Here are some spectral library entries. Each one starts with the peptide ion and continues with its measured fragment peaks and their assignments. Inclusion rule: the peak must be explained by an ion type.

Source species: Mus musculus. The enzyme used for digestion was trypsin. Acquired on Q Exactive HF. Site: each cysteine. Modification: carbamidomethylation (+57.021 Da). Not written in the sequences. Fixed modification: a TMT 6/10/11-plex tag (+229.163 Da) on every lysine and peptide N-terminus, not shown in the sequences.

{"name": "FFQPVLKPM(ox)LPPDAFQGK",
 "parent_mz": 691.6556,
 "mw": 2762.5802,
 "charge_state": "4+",
 "mz_values": [961.572, 848.488, 781.965, 779.464, 708.426, 667.471, 659.920, 652.367, 624.372, 561.357, 544.803, 544.330, 524.308, 471.350, 433.298, 381.177, 377.239, 376.276, 349.244, 310.140, 284.125, 245.096, 230.171, 213.088, 120.081, 101.072],
 "intensity_values": [14, 13, 12, 9, 13, 14, 62, 65, 11, 45, 10, 23, 30, 9, 100, 15, 25, 23, 8, 29, 10, 23, 84, 8, 64, 9],
 "assignment": ["b6+", "b5+", "b9++", "y5+", "y4+", "int(PVLK)", "b7++", "b3+", "a3+", "y3+", "y8++", "y3-NH3+", "b2+", "int(LK)", "y2+", "int(PPDA)", "b1+", "y1+", "a1+", "int(PPD)", "int(PDA)", "int(PM(ox))", "whole tag", "int(PD)", "immonium F", "immonium Q"]}
Probability correct: 99%

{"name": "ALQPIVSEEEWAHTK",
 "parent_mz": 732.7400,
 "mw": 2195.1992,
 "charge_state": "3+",
 "mz_values": [1325.719, 1196.674, 938.588, 871.498, 851.557, 752.488, 724.493, 685.421, 639.404, 614.383, 596.372, 542.351, 514.356, 477.324, 459.313, 414.292, 386.297, 376.276, 346.125, 307.695, 301.208, 298.690, 273.213, 259.093, 241.083, 230.171, 217.082, 211.144, 209.104, 183.149, 159.092, 110.072, 102.056],
 "intensity_values": [7, 5, 5, 5, 14, 28, 8, 18, 7, 28, 8, 100, 11, 50, 5, 26, 5, 28, 4, 6, 17, 12, 6, 4, 4, 28, 8, 6, 6, 19, 34, 31, 7],
 "assignment": ["b10+", "b9+", "b7+", "y5+", "b6+", "b5+", "a5+", "y4+", "b4+", "y3+", "y3-H2O+", "b3+", "a3+", "y2+", "y2-H2O+", "b2+", "a2+", "y1+", "int(SEE)", "y3++", "b1+", "y3-H2O++", "a1+", "int(EE)", "int(EE-H2O)", "whole tag", "int(SE)", "int(PI)", "int(AH)", "int(PI-CO)", "immonium W", "immonium H", "immonium E"]}
Probability correct: 99%

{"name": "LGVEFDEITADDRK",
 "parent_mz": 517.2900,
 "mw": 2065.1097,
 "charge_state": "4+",
 "mz_values": [1019.524, 890.483, 745.406, 646.340, 630.381, 628.388, 600.393, 588.826, 579.820, 524.304, 499.345, 471.350, 467.762, 417.238, 400.276, 376.276, 343.255, 324.206, 315.260, 266.692, 263.103, 245.077, 235.108, 230.170, 217.082, 215.139, 197.129, 120.081, 102.056],
 "intensity_values": [7, 17, 6, 12, 6, 60, 16, 17, 7, 22, 50, 30, 34, 8, 60, 18, 20, 36, 9, 25, 11, 12, 5, 49, 6, 7, 5, 100, 22],
 "assignment": ["b7+", "b6+", "y4-NH3+", "y9++", "y3-NH3+", "b4+", "a4+", "y8++", "y8-H2O++", "y7++", "b3+", "a3+", "y6++", "y5++", "b2+", "y1+", "b1+", "y3++", "a1+", "y2++", "int(FD)", "int(DE)", "int(FD-CO)", "whole tag", "int(DE-CO)", "int(IT)", "int(IT-H2O)", "immonium F", "immonium E"]}
Probability correct: 90%

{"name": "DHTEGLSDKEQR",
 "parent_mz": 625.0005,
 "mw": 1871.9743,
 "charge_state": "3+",
 "mz_values": [1084.513, 789.481, 769.369, 765.402, 764.901, 712.346, 482.257, 395.243, 385.189, 345.197, 303.178, 230.170, 175.119, 158.093, 110.072],
 "intensity_values": [12, 11, 11, 11, 10, 11, 21, 18, 11, 43, 39, 100, 47, 11, 56],
 "assignment": ["b8+", "y4+", "b5+", "y11++ iso1", "y11++", "b4+", "b2+", "y4++", "b5++", "b1+", "y2+", "whole tag", "y1+", "y1-NH3+", "immonium H"]}
Probability correct: 99%

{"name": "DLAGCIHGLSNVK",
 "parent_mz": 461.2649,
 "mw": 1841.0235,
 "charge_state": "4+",
 "mz_values": [859.456, 831.458, 829.500, 746.372, 718.380, 659.393, 618.325, 586.342, 529.319, 527.272, 498.760, 475.344, 458.280, 430.285, 376.276, 345.197, 308.172, 230.170, 195.088, 133.043, 110.072],
 "intensity_values": [25, 8, 6, 36, 21, 5, 5, 11, 11, 26, 16, 8, 26, 8, 100, 31, 5, 33, 12, 4, 67],
 "assignment": ["b6+", "a6+", "y6-NH3+", "b5+", "a5+", "y4-NH3+", "b10-H2O++", "b4+", "b3+", "b8++", "b7++", "y2+", "b2+", "a2+", "y1+", "b1+", "int(IHG)", "whole tag", "int(HG)", "immonium C(cam)", "immonium H"]}
Probability correct: 99%